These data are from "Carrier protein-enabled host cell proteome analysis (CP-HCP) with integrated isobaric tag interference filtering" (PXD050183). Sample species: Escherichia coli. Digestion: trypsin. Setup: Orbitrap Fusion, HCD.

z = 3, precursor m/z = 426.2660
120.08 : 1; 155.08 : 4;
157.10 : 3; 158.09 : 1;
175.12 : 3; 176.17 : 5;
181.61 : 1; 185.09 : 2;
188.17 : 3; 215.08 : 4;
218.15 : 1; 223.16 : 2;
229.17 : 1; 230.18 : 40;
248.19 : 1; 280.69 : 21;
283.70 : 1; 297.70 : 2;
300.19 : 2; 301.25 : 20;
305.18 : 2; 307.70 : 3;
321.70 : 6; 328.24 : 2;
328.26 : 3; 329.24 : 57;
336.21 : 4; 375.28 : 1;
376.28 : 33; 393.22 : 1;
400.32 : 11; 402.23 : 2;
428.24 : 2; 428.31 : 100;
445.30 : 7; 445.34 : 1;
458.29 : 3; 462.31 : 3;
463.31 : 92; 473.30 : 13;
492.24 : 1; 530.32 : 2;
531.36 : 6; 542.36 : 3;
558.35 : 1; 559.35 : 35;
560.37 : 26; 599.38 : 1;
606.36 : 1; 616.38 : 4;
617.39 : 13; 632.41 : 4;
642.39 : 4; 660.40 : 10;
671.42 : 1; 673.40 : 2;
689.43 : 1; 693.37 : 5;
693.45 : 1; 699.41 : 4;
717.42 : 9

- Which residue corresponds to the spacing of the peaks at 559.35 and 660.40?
  The spacing of 101.05 matches threonine (T), whose residue mass is 101.05.

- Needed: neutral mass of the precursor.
  1275.776 Da. Working: subtract the proton mass 1.00728 from the m/z, then multiply by 3.

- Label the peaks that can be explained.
  155.08: internal GP
223.16: y2-18^2+
280.69: y3^2+
300.19: y4-18^2+
301.25: a1
329.24: b1
376.28: y1
400.32: a2
428.31: b2
445.30: y2-18
463.31: y2
531.36: a3
542.36: y3-18
559.35: b3
560.37: y3
599.38: y4-18
617.39: y4
632.41: a4
642.39: b4-18
660.40: b4
689.43: a5
699.41: b5-18
717.42: b5

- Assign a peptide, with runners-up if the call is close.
  (+229.16)-VVMTGPSK(+229.16)
ID confidence: very high, 99%
Could also be: n/a

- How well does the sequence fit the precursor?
  Taking 426.2615 as the calculated m/z, the error equals +10.6 ppm.

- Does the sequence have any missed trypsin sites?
  Zero.

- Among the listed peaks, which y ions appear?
  y1, y2, y3 and y4.